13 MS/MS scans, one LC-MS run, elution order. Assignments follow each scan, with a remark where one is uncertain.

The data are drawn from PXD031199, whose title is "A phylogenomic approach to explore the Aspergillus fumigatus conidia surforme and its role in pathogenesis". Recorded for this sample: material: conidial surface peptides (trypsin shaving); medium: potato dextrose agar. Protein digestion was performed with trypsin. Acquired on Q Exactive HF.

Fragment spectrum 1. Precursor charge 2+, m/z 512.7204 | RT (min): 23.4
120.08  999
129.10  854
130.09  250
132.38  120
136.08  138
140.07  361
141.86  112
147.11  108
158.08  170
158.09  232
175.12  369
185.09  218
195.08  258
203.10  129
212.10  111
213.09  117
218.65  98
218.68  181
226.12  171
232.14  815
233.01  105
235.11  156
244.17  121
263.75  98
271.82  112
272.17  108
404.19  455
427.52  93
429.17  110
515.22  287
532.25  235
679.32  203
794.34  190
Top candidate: ETDFQGDGR [99%]
Modifications: none; Molecular formula: C41H61N13O18; Monoisotopic mass: 1023.4258 Da; Share of listed intensity explained: 50%; Cleavages seen: 6 of 8; Order not shown by the fragments: E1-T2, G6-D7
Explained peaks:
imm F	120.08
y2	232.14
y4	404.19
y1	175.12
y5-NH3	515.22
y5	532.25
y1-NH3	158.09
y6	679.32
y7	794.34
a2	203.10
b2-H2O	213.09

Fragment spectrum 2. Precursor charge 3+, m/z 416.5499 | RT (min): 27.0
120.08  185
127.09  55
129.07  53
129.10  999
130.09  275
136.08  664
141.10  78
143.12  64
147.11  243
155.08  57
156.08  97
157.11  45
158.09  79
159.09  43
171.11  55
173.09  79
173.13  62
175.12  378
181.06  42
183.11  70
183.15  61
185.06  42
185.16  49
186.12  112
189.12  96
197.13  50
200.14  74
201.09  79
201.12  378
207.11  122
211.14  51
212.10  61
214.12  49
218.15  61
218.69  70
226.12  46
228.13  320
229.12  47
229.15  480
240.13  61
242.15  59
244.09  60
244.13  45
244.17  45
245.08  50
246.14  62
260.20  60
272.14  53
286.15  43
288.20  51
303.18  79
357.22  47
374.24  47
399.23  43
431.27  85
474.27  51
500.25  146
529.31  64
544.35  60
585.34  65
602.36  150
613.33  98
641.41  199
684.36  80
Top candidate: no reliable match

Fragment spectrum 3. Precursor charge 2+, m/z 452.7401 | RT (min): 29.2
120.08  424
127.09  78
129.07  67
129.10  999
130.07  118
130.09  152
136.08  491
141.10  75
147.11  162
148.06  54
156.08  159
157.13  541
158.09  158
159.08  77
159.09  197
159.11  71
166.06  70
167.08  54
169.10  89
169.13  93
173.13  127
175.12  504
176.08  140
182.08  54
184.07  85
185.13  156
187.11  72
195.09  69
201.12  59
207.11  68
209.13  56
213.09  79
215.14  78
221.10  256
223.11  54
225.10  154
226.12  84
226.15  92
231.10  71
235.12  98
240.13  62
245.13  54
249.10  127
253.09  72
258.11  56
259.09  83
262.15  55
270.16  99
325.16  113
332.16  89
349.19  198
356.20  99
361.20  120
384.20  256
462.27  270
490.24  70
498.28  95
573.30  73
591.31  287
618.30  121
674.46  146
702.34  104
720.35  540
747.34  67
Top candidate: ALEEISSR [95%]
Modifications: none; Molecular formula: C37H65N11O15; Monoisotopic mass: 903.4662 Da; Share of listed intensity explained: 31%; Cleavages seen: 6 of 7; Order not shown by the fragments: A1-L2
Explained peaks:
a2	157.13
y6	720.35
y1	175.12
y5	591.31
y4	462.27
y3	349.19
y1-NH3	158.09
b2	185.13
y6-H2O	702.34
y3-NH3	332.16
y5-H2O	573.30
y2	262.15
y2-NH3	245.13

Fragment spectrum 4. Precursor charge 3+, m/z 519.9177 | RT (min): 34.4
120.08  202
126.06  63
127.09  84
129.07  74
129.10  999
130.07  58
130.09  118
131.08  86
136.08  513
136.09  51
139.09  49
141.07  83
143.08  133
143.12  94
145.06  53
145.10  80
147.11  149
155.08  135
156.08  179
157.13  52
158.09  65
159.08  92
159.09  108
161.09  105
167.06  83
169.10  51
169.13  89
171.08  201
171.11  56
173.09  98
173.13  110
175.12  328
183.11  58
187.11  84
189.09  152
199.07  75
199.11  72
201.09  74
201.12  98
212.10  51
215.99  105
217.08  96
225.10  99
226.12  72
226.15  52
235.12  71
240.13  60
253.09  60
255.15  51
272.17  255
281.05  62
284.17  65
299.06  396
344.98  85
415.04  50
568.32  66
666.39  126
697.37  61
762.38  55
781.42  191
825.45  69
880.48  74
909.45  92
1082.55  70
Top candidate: STASESDVDYLRKS [90%]
Modifications: none; Molecular formula: C64H104N18O27; Monoisotopic mass: 1556.7318 Da; Share of listed intensity explained: 19%; Cleavages seen: 5 of 13; Order not shown by the fragments: S1-T2, A3-E5, S6-D7, Y10-S14
Explained peaks:
imm Y	136.08
b2-H2O	171.08
y6	781.42
b2	189.09
y5	666.39
a2	161.09
y7	880.48
y9	1082.55

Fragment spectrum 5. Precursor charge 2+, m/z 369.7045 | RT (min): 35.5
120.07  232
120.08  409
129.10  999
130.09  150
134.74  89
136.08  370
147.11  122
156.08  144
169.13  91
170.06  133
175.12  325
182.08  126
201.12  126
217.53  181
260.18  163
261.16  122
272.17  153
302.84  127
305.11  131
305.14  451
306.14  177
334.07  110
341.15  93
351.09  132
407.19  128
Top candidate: no confident match

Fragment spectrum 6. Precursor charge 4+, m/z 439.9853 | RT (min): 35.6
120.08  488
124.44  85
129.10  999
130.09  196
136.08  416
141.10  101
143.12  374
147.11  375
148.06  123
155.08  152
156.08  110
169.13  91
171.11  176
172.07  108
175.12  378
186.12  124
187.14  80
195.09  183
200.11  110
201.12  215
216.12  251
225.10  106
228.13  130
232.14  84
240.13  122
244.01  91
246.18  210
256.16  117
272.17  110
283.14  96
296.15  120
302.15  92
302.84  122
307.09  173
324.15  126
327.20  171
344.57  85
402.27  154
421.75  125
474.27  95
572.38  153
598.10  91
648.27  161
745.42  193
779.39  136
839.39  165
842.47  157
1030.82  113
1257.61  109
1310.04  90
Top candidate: unknown

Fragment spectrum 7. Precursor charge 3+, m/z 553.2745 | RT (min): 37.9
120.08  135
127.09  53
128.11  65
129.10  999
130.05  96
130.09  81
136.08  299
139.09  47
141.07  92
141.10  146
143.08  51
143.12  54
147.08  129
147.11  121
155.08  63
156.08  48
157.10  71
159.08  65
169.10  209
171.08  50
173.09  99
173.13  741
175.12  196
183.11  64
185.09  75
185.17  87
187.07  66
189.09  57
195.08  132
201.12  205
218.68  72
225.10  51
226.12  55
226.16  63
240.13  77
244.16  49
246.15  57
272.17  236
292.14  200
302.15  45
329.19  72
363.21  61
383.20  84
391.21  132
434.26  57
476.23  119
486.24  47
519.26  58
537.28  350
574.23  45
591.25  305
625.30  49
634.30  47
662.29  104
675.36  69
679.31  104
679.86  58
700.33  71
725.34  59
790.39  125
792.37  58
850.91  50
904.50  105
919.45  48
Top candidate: not identified

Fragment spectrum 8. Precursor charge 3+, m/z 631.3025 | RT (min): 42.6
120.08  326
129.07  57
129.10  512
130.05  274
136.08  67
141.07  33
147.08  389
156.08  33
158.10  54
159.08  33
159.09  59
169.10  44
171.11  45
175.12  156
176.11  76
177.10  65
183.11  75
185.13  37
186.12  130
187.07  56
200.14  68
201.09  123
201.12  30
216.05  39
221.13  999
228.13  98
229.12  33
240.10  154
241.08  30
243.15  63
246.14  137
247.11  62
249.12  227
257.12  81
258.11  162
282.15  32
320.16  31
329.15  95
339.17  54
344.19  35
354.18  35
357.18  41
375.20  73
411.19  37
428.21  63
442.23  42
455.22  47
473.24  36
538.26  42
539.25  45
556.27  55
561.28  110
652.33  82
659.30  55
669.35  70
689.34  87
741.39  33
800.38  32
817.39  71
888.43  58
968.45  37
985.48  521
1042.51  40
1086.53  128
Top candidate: TFADEGGKTPAQQWAER [99%]
Modifications: none; Molecular formula: C82H122N24O28; Monoisotopic mass: 1890.8860 Da; Share of listed intensity explained: 50%; Cleavages seen: 10 of 16; Order not shown by the fragments: T1-F2, D4-K8, A15-E16
Explained peaks:
a2	221.13
y8	985.48
imm F	120.08
b2	249.12
y1	175.12
internal GK	186.12
y9	1086.53
internal AE	201.09
y4	561.28
y5	689.34
internal QQ	257.12
y3	375.20
y6	817.39
internal GGK	243.15
imm W	159.09
y7	888.43
internal AD	187.07
internal PA	169.10
b11++	538.26
y8-NH3	968.45
internal GGKT	344.19
internal AD-CO	159.08
b3	320.16

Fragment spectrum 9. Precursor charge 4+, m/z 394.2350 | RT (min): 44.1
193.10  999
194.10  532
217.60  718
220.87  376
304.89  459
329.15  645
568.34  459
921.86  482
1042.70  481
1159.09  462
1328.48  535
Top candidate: none found

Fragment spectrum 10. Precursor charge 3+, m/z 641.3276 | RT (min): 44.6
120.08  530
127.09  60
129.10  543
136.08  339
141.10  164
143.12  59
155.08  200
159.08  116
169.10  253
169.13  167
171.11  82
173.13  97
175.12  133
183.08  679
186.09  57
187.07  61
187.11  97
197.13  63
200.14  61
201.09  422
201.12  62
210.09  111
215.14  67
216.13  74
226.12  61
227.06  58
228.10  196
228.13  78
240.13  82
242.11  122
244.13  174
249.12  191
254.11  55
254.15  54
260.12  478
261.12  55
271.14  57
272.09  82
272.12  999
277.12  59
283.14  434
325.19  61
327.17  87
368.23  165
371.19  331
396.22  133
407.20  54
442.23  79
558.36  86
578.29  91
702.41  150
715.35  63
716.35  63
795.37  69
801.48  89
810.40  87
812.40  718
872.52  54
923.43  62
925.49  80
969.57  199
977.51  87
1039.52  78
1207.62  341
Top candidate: (+42.01)-SAAVASSVPANLPHSTNTR [99%]
Modifications: acetylation on the N-terminus; Molecular formula: C80H132N26O29; Monoisotopic mass: 1920.9654 Da; Share of listed intensity explained: 45%; Cleavages seen: 11 of 18; Order not shown by the fragments: S1-A2, S6-V8, L12-P13, S15-T18
Explained peaks:
b3	272.12
b9	812.40
b2-H2O	183.08
internal PAN	283.14
b2	201.09
b13	1207.62
b4	371.19
a3	244.13
internal PANL	396.22
y1	175.12
y5	578.29
y8	925.49
b5	442.23
y9	1039.52
y7-NH3	795.37
b8	715.35
internal NLP	325.19
b3-H2O	254.11

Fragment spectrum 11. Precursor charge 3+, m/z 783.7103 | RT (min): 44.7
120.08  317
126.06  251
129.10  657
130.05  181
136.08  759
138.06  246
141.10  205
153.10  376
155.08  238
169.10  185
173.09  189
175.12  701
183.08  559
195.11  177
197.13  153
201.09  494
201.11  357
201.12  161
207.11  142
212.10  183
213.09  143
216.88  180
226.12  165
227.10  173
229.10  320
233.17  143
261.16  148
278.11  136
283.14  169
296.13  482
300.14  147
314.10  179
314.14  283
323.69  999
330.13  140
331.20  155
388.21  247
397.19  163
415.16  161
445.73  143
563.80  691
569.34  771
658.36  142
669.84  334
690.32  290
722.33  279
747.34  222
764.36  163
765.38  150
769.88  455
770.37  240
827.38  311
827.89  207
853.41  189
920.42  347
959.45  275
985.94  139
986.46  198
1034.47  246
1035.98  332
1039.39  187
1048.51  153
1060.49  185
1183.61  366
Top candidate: IAPPMADDAEPDSGQREPPLSR [90%]
Modifications: none; Molecular formula: C98H157N29O36S; Monoisotopic mass: 2348.1067 Da; Share of listed intensity explained: 26%; Cleavages seen: 9 of 21; Order not shown by the fragments: I1-A2, A6-D8, A9-E10, P11-D12, S13-E17, P18-S21
Explained peaks:
y5	569.34
y1	175.12
y10++	563.80
y14++	769.88
y17++	920.42
y12++	669.84
b20-NH3++	1035.98
y20+++	722.33
y19++	1034.47
internal APPM	397.19
internal PMAD	415.16
internal PMA	300.14
y18++	985.94

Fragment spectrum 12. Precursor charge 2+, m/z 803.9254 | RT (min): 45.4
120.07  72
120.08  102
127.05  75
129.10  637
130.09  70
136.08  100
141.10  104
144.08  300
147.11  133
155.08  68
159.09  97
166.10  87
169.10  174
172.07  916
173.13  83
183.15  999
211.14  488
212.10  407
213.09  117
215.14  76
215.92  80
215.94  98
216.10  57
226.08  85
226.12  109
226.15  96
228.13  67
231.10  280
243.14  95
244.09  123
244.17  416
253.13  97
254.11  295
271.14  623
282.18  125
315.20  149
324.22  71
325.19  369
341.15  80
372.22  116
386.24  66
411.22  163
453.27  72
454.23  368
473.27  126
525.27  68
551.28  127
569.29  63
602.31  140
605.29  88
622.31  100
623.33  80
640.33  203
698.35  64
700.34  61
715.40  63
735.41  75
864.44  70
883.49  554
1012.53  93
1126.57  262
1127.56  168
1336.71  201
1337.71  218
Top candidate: NGVPINEPAIESAAPK [99%]
Modifications: none; Molecular formula: C70H115N19O24; Monoisotopic mass: 1605.8362 Da; Share of listed intensity explained: 56%; Cleavages seen: 12 of 15; Order not shown by the fragments: N1-G2, P4-I5, P8-A9
Explained peaks:
b2	172.07
y1-H2O	129.10
b3	271.14
y9	883.49
y2	244.17
internal PIN	325.19
internal PINE	454.23
a2	144.08
b3-NH3	254.11
y11	1126.57
y13 isotope	1337.71
y13	1336.71
internal EPAI	411.22
y3	315.20
y6	602.31
y1	147.11
internal PINEP	551.28
y5	473.27
internal PAI	282.18
b3-H2O	253.13
y2-H2O	226.15
y10	1012.53
internal NEP	341.15
y1-NH3	130.09
y4	386.24
y7	715.40
internal PAIESA	569.29

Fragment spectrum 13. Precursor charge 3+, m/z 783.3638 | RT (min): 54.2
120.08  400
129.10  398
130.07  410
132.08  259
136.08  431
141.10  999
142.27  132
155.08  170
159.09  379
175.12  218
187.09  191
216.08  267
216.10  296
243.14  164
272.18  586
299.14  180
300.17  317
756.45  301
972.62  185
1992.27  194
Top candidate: unknown